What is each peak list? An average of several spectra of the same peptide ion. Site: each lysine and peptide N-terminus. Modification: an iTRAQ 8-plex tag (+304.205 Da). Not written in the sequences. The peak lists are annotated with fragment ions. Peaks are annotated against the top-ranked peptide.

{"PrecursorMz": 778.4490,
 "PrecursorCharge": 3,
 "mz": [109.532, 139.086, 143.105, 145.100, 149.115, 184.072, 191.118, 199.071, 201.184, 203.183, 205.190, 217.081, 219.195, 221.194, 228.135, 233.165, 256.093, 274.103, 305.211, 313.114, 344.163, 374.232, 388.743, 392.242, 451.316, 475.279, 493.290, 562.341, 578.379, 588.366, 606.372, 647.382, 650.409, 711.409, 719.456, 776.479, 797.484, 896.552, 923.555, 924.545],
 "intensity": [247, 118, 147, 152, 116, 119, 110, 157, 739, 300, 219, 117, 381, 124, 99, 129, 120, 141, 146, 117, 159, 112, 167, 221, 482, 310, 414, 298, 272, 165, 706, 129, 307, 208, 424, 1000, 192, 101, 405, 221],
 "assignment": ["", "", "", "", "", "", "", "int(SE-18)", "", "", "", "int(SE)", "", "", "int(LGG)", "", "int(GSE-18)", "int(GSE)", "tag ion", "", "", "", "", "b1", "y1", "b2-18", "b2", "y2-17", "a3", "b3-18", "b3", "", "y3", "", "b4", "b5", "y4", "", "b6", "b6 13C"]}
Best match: STLLGFLGGSEGLFAQK
ID confidence: 0.99
Modified residues: only the fixed ones
Molecular formula: C93[13C]14H173N25[15N]2O30
Monoisotopic mass: 2332.3252 Da
Share of listed intensity explained: 61%
Backbone bonds with an ion: 9 of 16
Order taken from the database: L7-L13, A15-Q16

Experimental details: The biological material was derived from Arabidopsis thaliana. Fragmentation mode: HCD.